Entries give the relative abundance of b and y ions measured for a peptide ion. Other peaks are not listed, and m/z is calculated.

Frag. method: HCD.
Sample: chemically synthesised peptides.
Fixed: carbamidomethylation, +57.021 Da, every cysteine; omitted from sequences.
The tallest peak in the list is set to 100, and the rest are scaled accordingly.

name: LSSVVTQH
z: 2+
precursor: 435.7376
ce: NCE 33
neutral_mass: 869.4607
peaks:
  156.077: 100  # y1
  201.123: 25  # b2
  242.629: 2  # y4 2+
  284.135: 15  # y2
  385.183: 46  # y3
  387.224: 5  # b4
  484.251: 43  # y4
  583.320: 8  # y5
  670.352: 24  # y6
  757.384: 23  # y7

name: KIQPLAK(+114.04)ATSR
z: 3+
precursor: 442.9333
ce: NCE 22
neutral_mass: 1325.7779
peaks:
  175.119: 3  # y1
  242.186: 3  # b2
  262.151: 9  # y2
  290.694: 5  # b5 2+
  326.213: 2  # b6 2+
  338.690: 39  # y5 2+
  363.199: 43  # y3
  370.245: 46  # b3
  374.209: 28  # y6 2+
  430.751: 4  # y7 2+
  434.236: 100  # y4
  447.282: 18  # b7 2+
  467.298: 14  # b4
  479.277: 100  # y8 2+
  482.801: 5  # b8 2+
  533.324: 2  # b9 2+
  543.307: 4  # y9 2+
  580.382: 21  # b5
  599.849: 4  # y10 2+
  651.419: 32  # b6
  676.374: 17  # y5
  747.411: 17  # y6
  860.495: 1  # y7
  957.548: 4  # y8

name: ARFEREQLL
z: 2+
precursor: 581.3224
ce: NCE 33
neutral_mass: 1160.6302
peaks:
  132.102: 27  # y1
  228.146: 23  # b2
  245.186: 27  # y2
  330.682: 19  # b5 2+
  375.214: 4  # b3
  395.204: 62  # b6 2+
  459.233: 46  # b7 2+
  502.287: 35  # y4
  504.257: 35  # b4
  515.775: 31  # b8 2+
  545.804: 8  # y8 2+
  658.388: 31  # y5
  787.431: 19  # y6
  789.400: 19  # b6
  917.459: 8  # b7
  934.499: 100  # y7

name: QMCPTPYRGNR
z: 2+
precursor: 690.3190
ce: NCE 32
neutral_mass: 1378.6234
peaks:
  175.119: 100  # y1
  260.106: 60  # b2
  346.183: 29  # y3
  420.137: 50  # b3
  480.754: 38  # y8 2+
  560.769: 49  # y9 2+
  762.401: 25  # y6
  960.501: 46  # y8
  1034.455: 17  # b8
  1120.532: 29  # y9
  1205.519: 47  # b10